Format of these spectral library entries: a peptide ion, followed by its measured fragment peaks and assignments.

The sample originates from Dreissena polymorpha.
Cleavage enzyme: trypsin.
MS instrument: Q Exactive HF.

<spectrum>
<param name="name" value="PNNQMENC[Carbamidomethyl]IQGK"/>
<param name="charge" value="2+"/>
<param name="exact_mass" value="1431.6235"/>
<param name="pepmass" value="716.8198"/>
<productMz>110.072 129.102 136.076 138.055 147.112 175.119 204.134 212.103 213.395 315.166 326.144 332.190 445.272 719.350 848.390 979.422</productMz>
<y>713 838 182 230 227 223 303 611 1000 695 212 279 218 228 217 303</y>
<annotation>"" "y1-H2O" "" "" "y1" "" "y2" "b2" "" "y3-NH3" "b3" "y3" "y4" "y6" "y7" "y8"</annotation>
</spectrum>
How sure: secure

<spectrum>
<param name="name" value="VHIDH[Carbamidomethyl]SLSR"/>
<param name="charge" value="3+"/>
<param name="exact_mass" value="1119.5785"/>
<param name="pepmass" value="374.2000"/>
<productMz>84.045 84.081 86.097 91.058 93.054 101.071 104.053 110.072 112.087 115.743 116.016 129.102 130.086 136.075 147.112 166.060 167.092 175.118 201.123 223.156 237.134 245.124 258.146 262.150 266.634 280.632 286.010 287.008 288.008 294.154 299.219 302.705 307.168 316.167 320.171 328.678 335.171 335.507 337.194 341.177 356.071 357.067 358.068 359.063 371.202 377.187 386.192 399.209 442.730 443.240 452.205 461.237 462.268 480.203 511.264 522.267 530.250 565.291 593.290 656.344</productMz>
<y>120 807 766 393 67 55 265 1000 77 62 71 967 219 308 301 211 261 502 72 201 73 66 96 86 123 108 311 348 455 68 75 73 65 98 123 114 196 262 78 273 633 239 899 102 447 79 179 318 89 73 93 107 438 213 83 100 70 194 92 80</y>
<annotation>"" "" "immonium L/I" "" "" "" "" "immonium H" "immonium R-NH3" "" "" "" "" "" "" "" "" "y1" "" "" "b2" "y2-NH3" "" "y2" "" "" "" "" "" "" "" "" "" "" "" "y5^2+" "" "" "" "y8^3+" "" "" "" "" "" "y6-H2O^2+" "y6^2+" "" "y7^2+" "" "" "" "y4" "" "y8^2+" "" "" "" "" "y5"</annotation>
</spectrum>
How sure: probable

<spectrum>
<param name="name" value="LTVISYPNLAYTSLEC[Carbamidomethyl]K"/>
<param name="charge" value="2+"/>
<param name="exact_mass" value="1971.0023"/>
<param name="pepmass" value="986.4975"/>
<productMz>136.076 138.055 147.113 173.129 175.091 175.120 185.165 187.145 197.129 201.123 204.087 212.103 213.160 215.139 234.146 282.181 284.162 296.197 300.191 307.143 314.207 325.188 346.177 360.191 365.220 383.231 396.224 399.296 412.185 418.175 429.214 436.188 447.224 528.284 531.288 546.290 549.271 559.286 561.313 636.304 648.309 648.819 737.351 762.396 776.403 863.442 900.412 971.453 989.497 1074.553 1084.539 1091.554 1198.574 1199.598 1277.619 1278.623 1279.653 1295.631 1297.613 1378.715 1458.698 1545.732 1658.800 1659.825</productMz>
<y>135 81 64 40 29 68 88 36 259 139 32 111 38 181 32 35 39 574 27 169 142 101 35 34 32 119 104 32 29 39 220 73 123 235 29 121 87 30 32 135 26 29 227 30 38 66 234 229 67 28 79 28 105 27 66 103 86 1000 30 31 185 275 82 36</y>
<annotation>"immonium Y" "" "y1" "int. TV-CO" "" "" "int. VI-CO" "a2" "b2-H2O" "int. TV" "" "int. PN" "int. VI" "b2" "" "int. VIS-H2O" "" "b3-H2O" "int. VIS" "y2" "b3" "int. PNL" "" "" "" "" "int. PNLA" "" "" "y3-H2O" "" "y3" "" "" "" "" "y4" "int. PNLAY" "" "y5" "" "" "y6" "" "" "" "y7" "y8" "" "" "y9" "" "y10" "" "y11-H2O" "y11-H2O iso1" "" "y11" "" "" "y12" "y13" "y14" ""</annotation>
</spectrum>
How sure: probable